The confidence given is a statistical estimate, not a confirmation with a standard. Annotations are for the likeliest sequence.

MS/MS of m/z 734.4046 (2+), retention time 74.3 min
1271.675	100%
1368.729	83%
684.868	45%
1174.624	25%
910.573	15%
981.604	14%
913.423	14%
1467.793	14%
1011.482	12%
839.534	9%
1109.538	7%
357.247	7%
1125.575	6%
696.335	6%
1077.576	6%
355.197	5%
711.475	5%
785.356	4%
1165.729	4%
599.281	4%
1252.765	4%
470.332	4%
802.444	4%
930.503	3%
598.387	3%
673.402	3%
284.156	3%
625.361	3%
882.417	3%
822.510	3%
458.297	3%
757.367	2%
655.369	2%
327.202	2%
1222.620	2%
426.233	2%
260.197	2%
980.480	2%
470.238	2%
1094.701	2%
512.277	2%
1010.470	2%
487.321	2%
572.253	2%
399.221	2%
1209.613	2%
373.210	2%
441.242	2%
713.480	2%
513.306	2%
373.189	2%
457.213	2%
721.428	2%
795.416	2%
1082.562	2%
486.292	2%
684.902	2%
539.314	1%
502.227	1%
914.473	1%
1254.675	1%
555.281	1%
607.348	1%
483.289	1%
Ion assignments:
260.197 y(2)
487.321 y(4)
673.402 y(5)
802.444 y(6)
930.503 y(7)
1077.576 y(8)
1174.624 y(9)
1271.675 y(10)
1368.729 y(11)
684.868 y(11)^2
1109.538 b(9)
1467.793 prec
373.189 int(PFQ)
470.238 int(PPFQ)
502.227 int(PFQE)
599.281 int(PPFQE)
696.335 int(PPPFQE)
785.356 int(PPFQEW)
Peptide call: VPPPFQEWQVIK, 99%
Modifications: none | Monoisotopic mass: 1466.7922 Da | Error: +1.7 ppm | Cleavages seen: 10 of 11 | Observed mass: 1466.795 Da
Another precursor seems to contribute: LTSALAAQLQIPIK (2+, m/z 733.95): y(3) 357.247, b(4) 373.210, y(4) 470.332, b(5) 486.292, y(5) 598.387, y(6) 711.475, y(7) 839.534, y(8) 910.573, y(9) 981.604, y(11) 1165.729, y(12) 1252.765

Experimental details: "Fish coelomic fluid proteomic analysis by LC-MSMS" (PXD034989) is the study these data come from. Enzyme used for proteolysis: trypsin. Source instrument: timsTOF Pro.